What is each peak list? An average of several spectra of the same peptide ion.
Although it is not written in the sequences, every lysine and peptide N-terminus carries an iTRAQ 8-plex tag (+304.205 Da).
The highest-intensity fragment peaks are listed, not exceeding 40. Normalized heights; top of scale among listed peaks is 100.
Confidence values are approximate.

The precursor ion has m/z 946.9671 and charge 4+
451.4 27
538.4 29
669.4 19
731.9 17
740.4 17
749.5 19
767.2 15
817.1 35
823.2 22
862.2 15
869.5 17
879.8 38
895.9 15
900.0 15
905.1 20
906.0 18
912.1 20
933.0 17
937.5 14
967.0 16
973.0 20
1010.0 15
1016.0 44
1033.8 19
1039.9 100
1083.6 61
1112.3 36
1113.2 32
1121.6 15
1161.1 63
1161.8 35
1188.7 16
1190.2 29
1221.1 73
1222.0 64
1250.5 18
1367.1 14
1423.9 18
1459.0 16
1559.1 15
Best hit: EVEDSELADVAAVSAGNNHEVGSM[Oxidation]IAEAMSK, 90%
Modifications: oxidation on M24
Cleavages seen: 11 of 30
Protein match: Chaperonin 60 subunit beta 2, chloroplastic (CPN60B2, Q9LJE4)
Protein positions: 188-218
Residues whose order the peaks leave open: E1-A11, A12-V13, G16-V21, G22-M24, I25-A26
Matched peaks:
  1221.1 b21++
  817.1 b13++
  538.4 y2
  451.4 y1
  669.4 y3
  1033.8 y17++
  749.5 a4
  731.9 b11++
  869.5 y5
  740.4 y4
  1459.0 b26++
  1188.7 y21-H2O++
  1559.1 b28++
  895.9 b15++
  1367.1 b24++

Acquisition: Sample from Arabidopsis thaliana. Fragmentation type: CID. Fragment tolerance: 0.5 m/z.